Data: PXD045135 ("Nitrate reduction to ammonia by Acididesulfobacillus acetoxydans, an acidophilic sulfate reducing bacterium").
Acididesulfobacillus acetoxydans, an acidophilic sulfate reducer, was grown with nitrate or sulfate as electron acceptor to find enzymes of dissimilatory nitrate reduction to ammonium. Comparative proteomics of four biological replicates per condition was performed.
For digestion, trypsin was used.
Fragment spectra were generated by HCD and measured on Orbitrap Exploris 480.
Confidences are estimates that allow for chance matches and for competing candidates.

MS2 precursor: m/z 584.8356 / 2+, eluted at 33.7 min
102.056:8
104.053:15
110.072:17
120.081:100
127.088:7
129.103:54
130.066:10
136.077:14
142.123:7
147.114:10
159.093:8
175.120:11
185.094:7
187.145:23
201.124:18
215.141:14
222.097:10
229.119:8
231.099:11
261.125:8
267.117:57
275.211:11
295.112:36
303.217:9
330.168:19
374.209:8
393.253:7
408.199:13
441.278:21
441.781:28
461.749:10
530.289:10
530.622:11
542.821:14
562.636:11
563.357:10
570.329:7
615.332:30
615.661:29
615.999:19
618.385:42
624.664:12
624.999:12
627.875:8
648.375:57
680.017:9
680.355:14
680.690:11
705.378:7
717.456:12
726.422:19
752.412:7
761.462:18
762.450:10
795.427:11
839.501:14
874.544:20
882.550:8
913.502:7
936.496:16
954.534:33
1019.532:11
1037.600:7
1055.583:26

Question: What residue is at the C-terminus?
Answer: Lysine, i.e. K.

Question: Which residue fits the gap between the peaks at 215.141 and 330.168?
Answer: A residue mass of 115.027, that of aspartate (D), matches the observed gap of 115.027.

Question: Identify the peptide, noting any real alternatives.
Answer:
1) ITDLYGFIVK (near certain, 99%)

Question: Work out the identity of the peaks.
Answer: 120.08 F immonium, 129.10 y1-H2O, 136.08 Y immonium, 147.11 y1, 187.15 a2, 215.14 b2, 330.17 b3, 563.36 y5, 726.42 y6, 839.50 y7, 954.53 y8, 1055.58 y9

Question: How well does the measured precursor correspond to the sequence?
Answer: With a calculated m/z of 584.8343, the error comes to +2.3 ppm.

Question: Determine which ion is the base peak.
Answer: The m/z 120.081 peak is F immonium, meaning the immonium ion of phenylalanine.

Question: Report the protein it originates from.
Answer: Type I phosphodiesterase / nucleotide pyrophosphatase (DEACI_0140, A0A8S0X6W5), residues 498 to 507.